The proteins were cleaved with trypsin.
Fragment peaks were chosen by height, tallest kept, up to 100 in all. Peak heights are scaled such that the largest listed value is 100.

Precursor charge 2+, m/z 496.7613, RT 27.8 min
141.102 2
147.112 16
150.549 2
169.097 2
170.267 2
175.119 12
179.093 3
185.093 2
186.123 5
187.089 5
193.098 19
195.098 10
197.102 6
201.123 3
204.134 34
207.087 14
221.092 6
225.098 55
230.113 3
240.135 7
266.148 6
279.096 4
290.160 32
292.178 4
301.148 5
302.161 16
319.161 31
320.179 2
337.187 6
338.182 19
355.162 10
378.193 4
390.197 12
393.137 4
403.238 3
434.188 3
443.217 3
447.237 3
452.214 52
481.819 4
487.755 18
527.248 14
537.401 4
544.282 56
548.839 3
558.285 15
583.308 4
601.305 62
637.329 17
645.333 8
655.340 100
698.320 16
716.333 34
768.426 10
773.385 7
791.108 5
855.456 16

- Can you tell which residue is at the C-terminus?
  K (lysine).

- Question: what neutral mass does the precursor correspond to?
  The expression (m/z − 1.00728) × 2 evaluates to 991.508 Da.

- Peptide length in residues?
  The peptide is 10 residues long.

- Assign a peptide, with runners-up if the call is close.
  HSLPPAAN[Deamidated]GK, near certain

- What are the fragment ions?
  {"147.112": "y1", "204.134": "y2", "319.161": "y3", "390.197": "y4", "558.285": "y6", "655.340": "y7", "768.426": "y8", "855.456": "y9", "225.098": "b2", "338.182": "b3", "186.123": "y2-H2O", "301.148": "y3-H2O", "207.087": "b2-H2O", "197.102": "a2", "487.755": "precursor-H2O++", "141.102": "int(PA-CO)", "169.097": "int(PA)", "201.123": "int(SL)", "240.135": "int(PAA)", "266.148": "int(PPA)", "337.187": "int(PPAA)", "355.162": "int(PAAN[Deamidated])", "452.214": "int(PPAAN[Deamidated])"}

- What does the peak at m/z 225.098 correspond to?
  You are looking at b2 at m/z 225.098, which corresponds to the first 2 residues (HS), charge 1+.